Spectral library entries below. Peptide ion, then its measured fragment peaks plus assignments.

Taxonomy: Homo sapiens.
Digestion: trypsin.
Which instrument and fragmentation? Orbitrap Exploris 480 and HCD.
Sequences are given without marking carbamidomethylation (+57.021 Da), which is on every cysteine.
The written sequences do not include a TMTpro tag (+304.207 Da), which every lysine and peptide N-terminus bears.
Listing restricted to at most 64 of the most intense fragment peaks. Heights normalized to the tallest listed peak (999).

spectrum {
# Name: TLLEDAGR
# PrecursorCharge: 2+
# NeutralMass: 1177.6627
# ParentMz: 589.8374
110.071, 55; 112.087, 56 "R-NH3 immonium"; 113.729, 25
113.840, 25; 115.086, 44; 116.070, 39
120.081, 35; 136.075, 34; 157.108, 23 "y1-H2O"
158.092, 161 "y1-NH3"; 172.108, 30; 175.119, 322 "y1"
215.113, 87 "y2-NH3"; 230.170, 103; 232.140, 50 "y2"
232.176, 28; 233.180, 29; 245.077, 22 "int. ED"
268.140, 27; 286.150, 80 "y3-NH3"; 303.177, 999 "y3"
305.214, 131 "intact tag"; 313.161, 23; 323.224, 44
358.161, 26 "int. LED"; 362.235, 59; 388.287, 58
401.177, 51 "y4-NH3"; 406.262, 102 "b1"; 418.204, 136 "y4"
440.282, 24; 447.324, 32; 451.319, 77
475.319, 109; 501.336, 28 "b2-H2O"; 519.345, 186 "b2"
547.246, 32 "y5"; 580.361, 27; 580.832, 24 "parent-H2O²⁺"
632.429, 130 "b3"; 660.330, 64 "y6"; 761.472, 107 "b4"
773.412, 89 "y7"; 858.488, 20 "b5-H2O"; 874.462, 62
876.498, 315 "b5"; 931.484, 23; 946.495, 22
947.533, 26 "b6"; 949.506, 77; 979.528, 21
1000.511, 66; 1003.515, 42; 1004.521, 87
1006.528, 116; 1017.532, 180; 1018.533, 486
1021.544, 524; 1022.547, 525; 1023.550, 696
1047.532, 28; 1049.540, 38; 1050.540, 45
1053.548, 30
}
P(correct): 99%

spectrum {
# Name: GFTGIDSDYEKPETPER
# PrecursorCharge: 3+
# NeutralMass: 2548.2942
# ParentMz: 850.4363
110.071, 283; 115.086, 150; 120.080, 510 "F immonium"
136.075, 199 "Y immonium"; 138.055, 439; 171.076, 214
173.149, 127; 175.119, 757 "y1"; 204.086, 128
226.118, 155; 230.170, 684; 232.176, 174
233.180, 314; 268.129, 128; 272.171, 131
305.214, 616 "intact tag"; 323.224, 999; 362.235, 290 "b1"
384.186, 139 "y3-NH3"; 388.286, 227; 401.213, 287 "y3"
405.212, 127; 451.318, 762; 502.261, 484 "y4"
509.303, 210 "b2"; 580.360, 286; 580.833, 132 "y7²⁺"
610.349, 183 "b3"; 667.371, 232 "b4"; 694.404, 704
726.884, 449 "y9²⁺"; 728.355, 972 "y6"; 743.435, 146
780.456, 197 "b5"; 793.471, 533; 797.965, 141
827.912, 424 "y11²⁺"; 835.765, 133; 844.430, 180 "parent-H2O³⁺"
895.483, 372 "b6"; 897.478, 130; 906.555, 156
911.473, 208 "b11²⁺"; 927.466, 138; 1000.521, 168
1005.537, 147; 1021.003, 160 "y15²⁺"; 1024.519, 137 "b13²⁺"
1097.540, 410 "b8"; 1107.629, 197; 1143.481, 123
1160.658, 147 "y7"; 1186.072, 156; 1187.580, 121
1188.079, 223; 1194.586, 629; 1215.584, 138
1267.657, 272; 1389.645, 149 "b10"; 1452.758, 117 "y9"
1453.759, 130 "y9+i"; 1494.680, 118; 1655.834, 122
1769.838, 176 "y12"
}
P(correct): 99%